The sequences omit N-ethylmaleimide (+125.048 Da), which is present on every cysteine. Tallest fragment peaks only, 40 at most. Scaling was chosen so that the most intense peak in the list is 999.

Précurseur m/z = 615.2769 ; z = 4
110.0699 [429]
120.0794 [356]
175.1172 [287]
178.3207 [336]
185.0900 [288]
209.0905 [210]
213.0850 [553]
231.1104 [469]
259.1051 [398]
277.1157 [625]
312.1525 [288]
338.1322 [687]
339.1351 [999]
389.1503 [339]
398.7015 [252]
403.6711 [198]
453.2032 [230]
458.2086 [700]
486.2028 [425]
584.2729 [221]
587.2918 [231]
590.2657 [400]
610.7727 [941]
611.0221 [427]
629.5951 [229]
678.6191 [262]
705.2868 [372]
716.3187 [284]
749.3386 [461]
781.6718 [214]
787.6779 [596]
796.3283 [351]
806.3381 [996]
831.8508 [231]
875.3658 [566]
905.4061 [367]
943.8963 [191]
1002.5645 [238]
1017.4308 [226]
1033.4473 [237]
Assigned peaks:
y1+	175.1172
y3+	453.2032
y4+	590.2657
y5+	705.2868
y6+	806.3381
y6++	403.6711
y7+	905.4061
y8+	1033.4473
y13++	796.3283
y14++	831.8508
y15++	875.3658
y16++	943.8963
y16+++	629.5951
y17++	1017.4308
y17+++	678.6191
y18+++	716.3187
y19+++	749.3386
y20+++	787.6779
b2+	213.0850
b3+	312.1525
b7++	398.7015
b11++	584.2729
a2+	185.0900
parent-H2O++++	610.7727
parent-NH3++++	611.0221
imm. H	110.0699
imm. F	120.0794
First choice: PDVIFHSAGQDEEQVTDHYDR - moderate, 70% / PDVLFHSAGQDEEQVTDHYDR - very weak, 30%

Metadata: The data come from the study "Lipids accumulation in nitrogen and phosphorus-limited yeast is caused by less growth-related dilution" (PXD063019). The study's record names Yarrowia lipolytica and Rhodotorula toruloides. Recorded for this sample: strain: IFO0880; material: cells; method: label-free data-dependent acquisition, Orbitrap Fusion Lumos. Proteolysis: trypsin. Fragmentation type: HCD.